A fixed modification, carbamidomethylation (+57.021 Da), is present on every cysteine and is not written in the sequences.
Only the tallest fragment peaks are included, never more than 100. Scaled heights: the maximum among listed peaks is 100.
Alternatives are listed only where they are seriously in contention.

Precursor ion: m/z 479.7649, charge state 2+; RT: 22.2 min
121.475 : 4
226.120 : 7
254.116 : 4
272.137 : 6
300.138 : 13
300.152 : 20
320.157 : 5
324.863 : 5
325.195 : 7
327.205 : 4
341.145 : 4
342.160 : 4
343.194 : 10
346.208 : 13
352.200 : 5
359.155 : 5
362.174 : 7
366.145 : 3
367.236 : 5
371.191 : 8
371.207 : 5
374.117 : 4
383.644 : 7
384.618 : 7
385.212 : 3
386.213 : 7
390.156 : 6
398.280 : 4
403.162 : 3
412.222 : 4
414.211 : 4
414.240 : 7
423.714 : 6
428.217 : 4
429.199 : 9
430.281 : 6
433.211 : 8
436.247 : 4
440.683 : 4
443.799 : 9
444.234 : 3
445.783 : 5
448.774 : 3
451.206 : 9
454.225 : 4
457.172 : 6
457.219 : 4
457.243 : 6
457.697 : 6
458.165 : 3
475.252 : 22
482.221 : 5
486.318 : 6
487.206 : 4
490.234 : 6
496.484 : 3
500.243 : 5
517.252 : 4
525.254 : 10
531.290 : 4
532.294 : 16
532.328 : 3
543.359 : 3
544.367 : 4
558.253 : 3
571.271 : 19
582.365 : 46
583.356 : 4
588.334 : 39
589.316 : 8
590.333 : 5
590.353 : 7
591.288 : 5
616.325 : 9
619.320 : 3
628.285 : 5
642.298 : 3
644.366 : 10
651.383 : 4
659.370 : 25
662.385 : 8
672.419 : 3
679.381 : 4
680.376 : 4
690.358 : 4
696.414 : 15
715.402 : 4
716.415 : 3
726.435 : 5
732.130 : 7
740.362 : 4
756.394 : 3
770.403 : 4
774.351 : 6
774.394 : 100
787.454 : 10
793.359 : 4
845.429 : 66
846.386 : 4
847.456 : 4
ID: LADALEAAGK
Estimated probability: 99%
PTMs: none
Monoisotopic mass: 957.5131 Da
Error: +2.2 ppm
Protein match: Bifunctional uridylyltransferase/uridylyl-removing enzyme (glnD, B8GWX0)
Location: 801-810
Precursor neutral mass: 957.515 Da
Stretches of unproven order: A7-K10
Fragment matches: 300.152 (b3), 343.194 (a4), 346.208 (y4), 371.191 (b4), 414.211 (y9-H2O²⁺), 429.199 (internal DALE), 457.243 (y5-H2O), 475.252 (y5), 588.334 (y6), 659.370 (y7), 756.394 (y8-H2O), 774.394 (y8), 845.429 (y9)

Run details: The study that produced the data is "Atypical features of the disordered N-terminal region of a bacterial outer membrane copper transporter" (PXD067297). The sample comes from Caulobacter vibrioides NA1000. Conditions of this sample: strain: NA1000; medium: PYE. Protease for the digest: trypsin. Mass spectrometer used: timsTOF Pro.